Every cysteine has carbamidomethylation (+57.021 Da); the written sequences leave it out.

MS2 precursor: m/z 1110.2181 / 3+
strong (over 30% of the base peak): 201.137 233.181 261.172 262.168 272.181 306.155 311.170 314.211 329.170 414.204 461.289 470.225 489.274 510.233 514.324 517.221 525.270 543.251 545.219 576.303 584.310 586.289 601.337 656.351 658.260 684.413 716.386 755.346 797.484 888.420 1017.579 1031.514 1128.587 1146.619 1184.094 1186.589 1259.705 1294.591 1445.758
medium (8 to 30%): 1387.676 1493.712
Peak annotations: 314.21 -> b3+, 601.34 -> b6-H2O+, 684.41 -> y6+, 797.48 -> y7+, 1017.58 -> y9+, 1128.59 -> y10-H2O+, 1146.62 -> y10+, 1259.71 -> y11+, 1445.76 -> y12+
Peptide candidates:
1. SIIFASWSAGDFGSVGATEWLEGYLSSLHLK	60%
Observed mass: 3327.632 Da

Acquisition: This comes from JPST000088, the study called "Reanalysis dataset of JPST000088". Organism(s): Homo sapiens. Proteolysis: trypsin. Mass spectrometer used: TripleTOF 5600.